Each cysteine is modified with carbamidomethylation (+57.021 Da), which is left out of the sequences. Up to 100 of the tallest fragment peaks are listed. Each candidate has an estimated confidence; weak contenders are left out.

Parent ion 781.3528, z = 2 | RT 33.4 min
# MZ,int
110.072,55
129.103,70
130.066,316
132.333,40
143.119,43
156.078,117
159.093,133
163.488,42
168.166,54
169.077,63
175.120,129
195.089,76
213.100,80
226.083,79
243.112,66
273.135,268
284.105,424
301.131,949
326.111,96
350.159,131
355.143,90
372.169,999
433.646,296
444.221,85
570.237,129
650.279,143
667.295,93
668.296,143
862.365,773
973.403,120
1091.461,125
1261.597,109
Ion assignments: y1 156.078, y2 213.100, y3 350.159, y5 650.279, y7 862.365, y9 1091.461, b2 301.131, b3 372.169, y2-H2O 195.089, y8-NH3 973.403, b2-NH3 284.105, b3-NH3 355.143, a2 273.135, Imm-H 110.072, Imm-W 159.093
Possible identities:
- NWAVTQPDNWHGH (very high)
Mods: none; Monoisotopic mass: 1560.6858 Da; Precursor mass error: +3.3 ppm; Share of listed intensity explained: 71%; Protein: Asialoglycoprotein receptor 2 (ASGR2, P07307); Residues: 258-270; Measured neutral mass: 1560.691 Da

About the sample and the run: The origin of the sample is Homo sapiens. The method of fragmentation was HCD.